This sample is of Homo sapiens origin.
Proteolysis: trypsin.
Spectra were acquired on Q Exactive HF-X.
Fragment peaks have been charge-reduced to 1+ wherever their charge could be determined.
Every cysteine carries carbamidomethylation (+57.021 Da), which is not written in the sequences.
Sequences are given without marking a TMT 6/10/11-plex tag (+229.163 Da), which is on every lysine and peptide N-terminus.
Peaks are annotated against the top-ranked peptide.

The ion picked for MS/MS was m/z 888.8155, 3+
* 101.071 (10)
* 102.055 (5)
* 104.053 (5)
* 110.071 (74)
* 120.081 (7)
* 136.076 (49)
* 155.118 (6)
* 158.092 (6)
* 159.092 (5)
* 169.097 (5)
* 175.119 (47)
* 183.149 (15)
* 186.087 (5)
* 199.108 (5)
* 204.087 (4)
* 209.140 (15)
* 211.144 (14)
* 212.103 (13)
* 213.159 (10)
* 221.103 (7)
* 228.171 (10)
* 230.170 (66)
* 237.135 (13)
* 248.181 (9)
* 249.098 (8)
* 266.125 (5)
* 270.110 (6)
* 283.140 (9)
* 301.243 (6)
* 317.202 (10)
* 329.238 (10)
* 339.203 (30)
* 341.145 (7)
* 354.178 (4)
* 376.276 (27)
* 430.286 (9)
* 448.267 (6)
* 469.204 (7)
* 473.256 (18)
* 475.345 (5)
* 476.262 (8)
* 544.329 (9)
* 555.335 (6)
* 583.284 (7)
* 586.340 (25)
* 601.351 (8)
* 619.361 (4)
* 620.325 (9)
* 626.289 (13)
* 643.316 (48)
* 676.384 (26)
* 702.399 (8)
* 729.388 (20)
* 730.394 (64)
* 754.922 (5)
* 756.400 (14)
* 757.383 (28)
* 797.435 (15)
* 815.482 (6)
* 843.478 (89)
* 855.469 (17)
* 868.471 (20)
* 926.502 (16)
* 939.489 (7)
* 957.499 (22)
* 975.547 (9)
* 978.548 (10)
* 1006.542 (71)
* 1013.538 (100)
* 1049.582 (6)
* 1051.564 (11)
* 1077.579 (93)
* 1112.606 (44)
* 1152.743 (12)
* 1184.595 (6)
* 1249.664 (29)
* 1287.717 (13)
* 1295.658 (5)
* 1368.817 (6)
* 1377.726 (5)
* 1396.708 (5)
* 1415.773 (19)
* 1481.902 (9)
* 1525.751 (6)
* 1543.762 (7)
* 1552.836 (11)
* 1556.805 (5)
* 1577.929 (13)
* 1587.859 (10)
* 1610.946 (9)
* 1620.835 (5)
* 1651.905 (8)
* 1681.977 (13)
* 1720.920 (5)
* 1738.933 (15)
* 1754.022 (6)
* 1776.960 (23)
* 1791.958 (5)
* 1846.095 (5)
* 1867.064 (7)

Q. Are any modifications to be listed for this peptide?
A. No.

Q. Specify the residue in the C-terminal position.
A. R (arginine).

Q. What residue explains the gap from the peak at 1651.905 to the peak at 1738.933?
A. The residue mass of serine (S) is 87.032, which matches the gap of 87.028.

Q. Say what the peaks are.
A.
y1+ +R: 175.119
y7+: 643.316
y8+ +L: 756.400
y9+ +V: 855.469
y10+ +A: 926.502
y11+ +S: 1013.538
y12+ +V: 1112.606
y13+ +H: 1249.664
y14+ +Q: 1377.726
y16+ +PL: 1587.859
b1+ +S: 317.202
b2+ +I: 430.286
b3+ +N: 544.329
b4+ +G: 601.351
b5+ +E: 730.394
b6+ +L: 843.478
b7+ +Y: 1006.542
b8+ +A: 1077.579
b10+ +PL: 1287.717
b11+ +Q: 1415.773
b12+ +H: 1552.836
b13+ +V: 1651.905
b14+ +S: 1738.933
y1-NH3+: 158.092
y7-NH3+: 626.289
b14-H2O+: 1720.920
b15-H2O+: 1791.958
a5+: 702.399
a6+: 815.482
a7+: 978.548
a8+: 1049.582
internal AP: 169.097
internal PL-CO: 183.149
internal GGA: 186.087
internal HV-CO: 209.140
internal PL: 211.144
internal PGG: 212.103
internal VL: 213.159
internal HV: 237.135
internal QH: 266.125
internal PGGA: 283.140
internal PLQ: 339.203
internal PGGAA: 354.178
internal PGGAAD: 469.204
internal PLQH: 476.262
imm. Q: 101.071
imm. E: 102.055
imm. H: 110.071
imm. Y: 136.076
intact tag: 230.170

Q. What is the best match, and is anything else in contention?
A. SINGELYAPLQHVSAVLPGGAADR (near certain, 99%)

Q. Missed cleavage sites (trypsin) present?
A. No.

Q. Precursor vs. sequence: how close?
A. Theoretical m/z = 888.8151, thus error = +0.5 ppm.

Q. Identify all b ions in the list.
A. b1, b2, b3, b4, b5, b6, b7, b8, b10, b11, b12, b13 and b14.